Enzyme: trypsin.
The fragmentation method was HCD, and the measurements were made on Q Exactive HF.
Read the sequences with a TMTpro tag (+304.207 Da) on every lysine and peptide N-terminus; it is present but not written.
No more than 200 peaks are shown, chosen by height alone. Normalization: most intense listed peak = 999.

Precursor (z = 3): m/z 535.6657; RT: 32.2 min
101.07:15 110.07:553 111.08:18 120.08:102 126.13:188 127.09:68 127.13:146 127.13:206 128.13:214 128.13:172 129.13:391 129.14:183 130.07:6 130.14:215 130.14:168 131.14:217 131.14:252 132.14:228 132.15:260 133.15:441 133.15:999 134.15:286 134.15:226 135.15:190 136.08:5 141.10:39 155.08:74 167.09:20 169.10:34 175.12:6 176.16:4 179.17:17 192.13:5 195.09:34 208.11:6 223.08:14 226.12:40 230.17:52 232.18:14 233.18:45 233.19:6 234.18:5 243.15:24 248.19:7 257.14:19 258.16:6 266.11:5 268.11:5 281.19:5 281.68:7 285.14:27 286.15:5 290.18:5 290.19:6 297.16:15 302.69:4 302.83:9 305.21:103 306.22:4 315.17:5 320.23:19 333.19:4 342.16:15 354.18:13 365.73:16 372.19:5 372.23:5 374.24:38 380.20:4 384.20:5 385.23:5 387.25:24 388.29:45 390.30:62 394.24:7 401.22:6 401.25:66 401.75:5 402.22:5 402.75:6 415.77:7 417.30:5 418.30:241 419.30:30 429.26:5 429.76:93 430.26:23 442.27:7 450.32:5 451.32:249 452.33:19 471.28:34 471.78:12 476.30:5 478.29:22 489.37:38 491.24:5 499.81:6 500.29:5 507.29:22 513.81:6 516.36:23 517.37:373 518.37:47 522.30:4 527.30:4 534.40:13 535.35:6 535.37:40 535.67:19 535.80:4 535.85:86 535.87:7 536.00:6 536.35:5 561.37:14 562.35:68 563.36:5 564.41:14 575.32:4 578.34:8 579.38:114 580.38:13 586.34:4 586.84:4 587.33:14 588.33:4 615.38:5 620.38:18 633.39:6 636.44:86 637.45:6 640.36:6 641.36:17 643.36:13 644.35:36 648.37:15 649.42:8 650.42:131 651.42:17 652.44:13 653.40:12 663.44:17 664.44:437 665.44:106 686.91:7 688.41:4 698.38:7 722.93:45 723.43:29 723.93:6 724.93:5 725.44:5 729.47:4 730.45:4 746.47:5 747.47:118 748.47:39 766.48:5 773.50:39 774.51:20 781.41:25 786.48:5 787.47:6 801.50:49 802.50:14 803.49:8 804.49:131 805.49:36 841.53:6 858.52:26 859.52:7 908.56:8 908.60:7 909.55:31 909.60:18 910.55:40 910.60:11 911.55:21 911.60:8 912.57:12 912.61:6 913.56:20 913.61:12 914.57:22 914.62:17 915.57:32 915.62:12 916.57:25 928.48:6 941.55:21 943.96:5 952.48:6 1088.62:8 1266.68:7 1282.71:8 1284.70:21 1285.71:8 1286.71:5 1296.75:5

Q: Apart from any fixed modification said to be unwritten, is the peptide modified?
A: No.

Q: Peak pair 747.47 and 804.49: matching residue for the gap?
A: The gap equals 57.02 and corresponds to glycine (G), which has a residue mass of 57.02.

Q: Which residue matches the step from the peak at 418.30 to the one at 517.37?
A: A difference of 99.07 is observed; it matches valine (V), residue mass 99.07.

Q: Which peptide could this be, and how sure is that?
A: LVFHGPAQK
Reliability: 99%
Next best: none found

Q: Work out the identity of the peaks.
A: 101.07: Imm-Q; 110.07: Imm-H; 111.08: Imm-H isotope; 120.08: Imm-F; 126.13: tag reporter; 127.09: int GP-CO; 127.13: tag reporter; 127.13: tag reporter; 128.13: tag reporter; 128.13: tag reporter; 129.13: tag reporter; 129.14: tag reporter; 130.14: tag reporter; 130.14: tag reporter; 131.14: tag reporter; 131.14: tag reporter; 132.14: tag reporter; 132.15: tag reporter; 133.15: tag reporter; 133.15: tag reporter; 134.15: tag reporter; 134.15: tag reporter; 135.15: tag reporter; 141.10: int PA-CO; 155.08: int GP; 167.09: int HG-CO; 169.10: int PA; 195.09: int HG; 226.12: int GPA; 257.14: int FH-CO; 281.68: y2-NH3++; 285.14: int FH; 290.19: y2++; 297.16: int PAQ; 305.21: intact tag; 306.22: intact tag isotope; 342.16: int FHG; 354.18: int GPAQ; 365.73: y4-NH3++; 374.24: y4++; 384.20: int VFH; 390.30: a1; 394.24: y5-NH3++; 401.25: b4++; 401.75: b4++ isotope; 402.75: y5++; 418.30: b1; 419.30: b1 isotope; 429.76: b5++; 430.26: b5++ isotope; 451.32: y1; 452.33: y1 isotope; 471.28: y6++; 471.78: y6++ isotope; 478.29: b6++; 489.37: a2; 513.81: b7++; 517.37: b2; 518.37: b2 isotope; 535.67: parent+++; 561.37: y2-H2O; 562.35: y2-NH3; 563.36: y2-NH3 isotope; 579.38: y2; 580.38: y2 isotope; 633.39: y3-NH3; 636.44: a3; 637.45: a3 isotope; 650.42: y3; 651.42: y3 isotope; 664.44: b3; 665.44: b3 isotope; 730.45: y4-NH3; 747.47: y4; 748.47: y4 isotope; 773.50: a4; 774.51: a4 isotope; 787.47: y5-NH3; 801.50: b4; 802.50: b4 isotope; 804.49: y5; 805.49: y5 isotope; 858.52: b5; 859.52: b5 isotope; 941.55: y6; 1088.62: y7